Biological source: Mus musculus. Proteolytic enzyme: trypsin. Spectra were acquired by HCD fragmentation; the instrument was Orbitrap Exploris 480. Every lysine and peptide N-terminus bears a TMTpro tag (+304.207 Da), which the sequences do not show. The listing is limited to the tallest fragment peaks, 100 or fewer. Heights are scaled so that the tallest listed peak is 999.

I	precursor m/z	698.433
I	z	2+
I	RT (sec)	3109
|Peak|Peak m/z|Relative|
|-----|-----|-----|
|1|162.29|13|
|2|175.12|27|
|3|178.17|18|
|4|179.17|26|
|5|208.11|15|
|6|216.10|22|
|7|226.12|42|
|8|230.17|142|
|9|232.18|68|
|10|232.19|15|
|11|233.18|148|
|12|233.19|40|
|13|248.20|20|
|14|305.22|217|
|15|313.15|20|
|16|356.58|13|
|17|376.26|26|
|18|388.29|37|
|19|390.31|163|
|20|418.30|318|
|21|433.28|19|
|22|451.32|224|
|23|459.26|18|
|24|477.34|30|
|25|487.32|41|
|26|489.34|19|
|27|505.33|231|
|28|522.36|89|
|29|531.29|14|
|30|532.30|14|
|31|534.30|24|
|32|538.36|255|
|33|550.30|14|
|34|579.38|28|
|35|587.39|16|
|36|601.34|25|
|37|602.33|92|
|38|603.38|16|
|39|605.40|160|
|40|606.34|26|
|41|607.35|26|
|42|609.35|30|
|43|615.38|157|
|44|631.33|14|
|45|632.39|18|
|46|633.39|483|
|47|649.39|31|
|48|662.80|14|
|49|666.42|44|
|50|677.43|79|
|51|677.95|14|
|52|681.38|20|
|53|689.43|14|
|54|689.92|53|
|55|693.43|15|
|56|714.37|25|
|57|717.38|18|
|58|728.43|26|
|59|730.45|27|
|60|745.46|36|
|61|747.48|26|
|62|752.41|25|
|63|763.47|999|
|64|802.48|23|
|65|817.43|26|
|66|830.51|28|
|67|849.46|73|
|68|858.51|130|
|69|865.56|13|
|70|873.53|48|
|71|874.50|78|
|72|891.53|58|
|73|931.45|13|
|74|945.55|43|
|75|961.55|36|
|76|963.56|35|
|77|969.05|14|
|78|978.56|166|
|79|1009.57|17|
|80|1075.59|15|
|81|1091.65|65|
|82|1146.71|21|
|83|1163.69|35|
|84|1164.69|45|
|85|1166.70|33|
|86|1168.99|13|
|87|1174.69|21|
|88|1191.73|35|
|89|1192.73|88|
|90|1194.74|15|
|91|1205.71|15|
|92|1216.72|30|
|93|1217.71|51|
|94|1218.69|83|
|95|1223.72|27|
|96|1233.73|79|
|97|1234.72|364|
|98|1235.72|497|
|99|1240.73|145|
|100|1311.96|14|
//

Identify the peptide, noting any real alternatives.
LSQPQSK (prob. 99%)

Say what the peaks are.
216.10 (internal-SQ), 226.12 (internal-QP), 305.22 (cleaved tag), 313.15 (internal-SQP), 390.31 (a1), 418.30 (b1), 451.32 (y1), 477.34 (a2), 487.32 (b2-H2O), 505.33 (b2), 538.36 (y2), 605.40 (a3), 615.38 (b3-H2O), 633.39 (b3), 649.39 (y3-NH3), 666.42 (y3), 689.43 (precursor-H2O++), 689.92 (precursor-NH3++), 730.45 (b4), 745.46 (y4-H2O), 763.47 (y4), 830.51 (a5), 858.51 (b5), 873.53 (y5-H2O), 874.50 (y5-NH3), 891.53 (y5), 945.55 (b6), 978.56 (y6)